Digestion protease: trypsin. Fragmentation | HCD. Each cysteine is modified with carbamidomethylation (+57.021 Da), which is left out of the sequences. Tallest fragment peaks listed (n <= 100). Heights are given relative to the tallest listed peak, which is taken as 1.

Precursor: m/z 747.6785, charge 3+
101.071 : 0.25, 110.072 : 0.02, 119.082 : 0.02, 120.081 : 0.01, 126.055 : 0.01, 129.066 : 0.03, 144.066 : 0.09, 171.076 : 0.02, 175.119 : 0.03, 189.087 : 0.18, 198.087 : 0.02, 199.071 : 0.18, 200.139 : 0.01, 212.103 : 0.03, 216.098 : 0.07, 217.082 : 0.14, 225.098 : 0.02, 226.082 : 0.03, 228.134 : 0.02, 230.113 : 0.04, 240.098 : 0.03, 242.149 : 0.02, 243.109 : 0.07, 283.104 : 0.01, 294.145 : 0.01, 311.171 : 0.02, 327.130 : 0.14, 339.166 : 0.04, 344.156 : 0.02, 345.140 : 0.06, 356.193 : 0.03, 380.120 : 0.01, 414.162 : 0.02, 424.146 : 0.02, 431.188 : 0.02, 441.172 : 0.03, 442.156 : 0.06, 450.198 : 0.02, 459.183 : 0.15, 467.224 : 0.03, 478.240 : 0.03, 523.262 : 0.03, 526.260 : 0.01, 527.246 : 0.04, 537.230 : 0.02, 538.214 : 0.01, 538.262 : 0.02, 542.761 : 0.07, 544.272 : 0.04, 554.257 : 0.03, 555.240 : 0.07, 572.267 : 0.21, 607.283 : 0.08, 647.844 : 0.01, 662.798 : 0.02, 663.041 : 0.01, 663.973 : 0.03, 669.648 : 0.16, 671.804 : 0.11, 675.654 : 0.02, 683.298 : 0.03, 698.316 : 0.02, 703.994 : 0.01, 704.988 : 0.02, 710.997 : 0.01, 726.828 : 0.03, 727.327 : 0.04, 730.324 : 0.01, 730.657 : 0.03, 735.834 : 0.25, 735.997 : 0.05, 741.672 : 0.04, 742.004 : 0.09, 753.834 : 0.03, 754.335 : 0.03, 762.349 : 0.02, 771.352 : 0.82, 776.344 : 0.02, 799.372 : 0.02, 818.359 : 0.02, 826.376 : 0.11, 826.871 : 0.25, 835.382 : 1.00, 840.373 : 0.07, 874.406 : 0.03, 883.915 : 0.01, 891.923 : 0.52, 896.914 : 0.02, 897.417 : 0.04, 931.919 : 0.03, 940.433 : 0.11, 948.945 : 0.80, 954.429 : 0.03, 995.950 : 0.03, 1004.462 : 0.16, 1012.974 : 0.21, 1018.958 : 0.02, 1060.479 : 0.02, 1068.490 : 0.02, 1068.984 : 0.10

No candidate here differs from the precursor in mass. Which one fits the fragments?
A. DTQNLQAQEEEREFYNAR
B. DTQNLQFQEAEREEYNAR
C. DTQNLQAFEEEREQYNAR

Answer: A, DTQNLQAQEEEREFYNAR. How many b and y ions match? 16 for A, 11 for B and 12 for C.

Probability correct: 99%
Identified fragments: 101.071 -> Q immonium | 120.081 -> F immonium | 175.119 -> y1 | 189.087 -> a2 | 199.071 -> b2-H2O | 200.139 -> internal-NL-CO | 212.103 -> internal-TQ-H2O | 217.082 -> b2 | 228.134 -> internal-NL | 230.113 -> internal-TQ | 242.149 -> internal-LQ | 243.109 -> internal-QN | 327.130 -> b3-H2O | 344.156 -> internal-TQN | 345.140 -> b3 | 356.193 -> internal-QNL | 431.188 -> a4 | 441.172 -> b4-H2O | 442.156 -> b4-NH3 | 459.183 -> b4 | 478.240 -> y7++ | 523.262 -> y4 | 542.761 -> y8++ | 544.272 -> a5 | 554.257 -> b5-H2O | 555.240 -> b5-NH3 | 572.267 -> b5 | 607.283 -> y9++ | 662.798 -> y10-H2O++ | 671.804 -> y10++ | 675.654 -> y16+++ | 683.298 -> b6-NH3 | 726.828 -> y11-H2O++ | 727.327 -> y11-NH3++ | 735.834 -> y11++ | 741.672 -> precursor-H2O+++ | 742.004 -> precursor-NH3+++ | 754.335 -> b7-NH3 | 762.349 -> y12-H2O++ | 799.372 -> y6 | 826.376 -> y13-H2O++ | 826.871 -> y13-NH3++ | 835.382 -> y13++ | 891.923 -> y14++ | 940.433 -> y15-NH3++ | 948.945 -> y15++ | 1004.462 -> y16-NH3++ | 1012.974 -> y16++